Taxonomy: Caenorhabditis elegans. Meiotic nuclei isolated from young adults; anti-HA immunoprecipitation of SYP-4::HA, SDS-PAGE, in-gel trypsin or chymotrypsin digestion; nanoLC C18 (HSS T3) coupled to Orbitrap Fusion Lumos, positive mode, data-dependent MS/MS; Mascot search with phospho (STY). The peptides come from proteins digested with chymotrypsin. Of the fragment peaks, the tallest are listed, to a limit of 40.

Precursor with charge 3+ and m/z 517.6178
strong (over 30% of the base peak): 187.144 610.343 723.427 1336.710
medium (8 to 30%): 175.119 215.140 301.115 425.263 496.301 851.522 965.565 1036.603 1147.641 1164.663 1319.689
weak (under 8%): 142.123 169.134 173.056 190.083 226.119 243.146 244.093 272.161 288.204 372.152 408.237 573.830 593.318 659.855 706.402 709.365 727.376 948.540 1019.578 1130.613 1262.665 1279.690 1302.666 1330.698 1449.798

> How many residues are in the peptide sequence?
Peptide length = 14 residues.

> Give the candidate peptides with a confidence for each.
TLGDQANKINAHLR
Match confidence: 99%
Close rivals: nothing close

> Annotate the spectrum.
y1+ = 175.119 | y2+ = 288.204 | y3+ = 425.263 | y4+ = 496.301 | y5+ = 610.343 | y6+ = 723.427 | y7+ = 851.522 | y8+ = 965.565 | y9+ = 1036.603 | y10+ = 1164.663 | y11+ = 1279.690 | y12+ = 1336.710 | y13+ = 1449.798 | b2+ = 215.140 | b3+ = 272.161 | y3-NH3+ = 408.237 | y5-NH3+ = 593.318 | y6-NH3+ = 706.402 | y8-NH3+ = 948.540 | y9-NH3+ = 1019.578 | y10-NH3+ = 1147.641 | y11-NH3+ = 1262.665 | y12-NH3+ = 1319.689 | y12-H2O++ = 659.855 | a2+ = 187.144 | int(GD) = 173.056 | int(NK) = 243.146 | int(DQ) = 244.093 | int(GDQ) = 301.115 | int(GDQA) = 372.152

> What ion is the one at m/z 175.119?
The m/z 175.119 peak is y1+, meaning the last residue (R), charge 1+.

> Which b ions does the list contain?
b2 and b3.

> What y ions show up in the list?
y1, y2, y3, y4, y5, y6, y7, y8, y9, y10, y11, y12 and y13.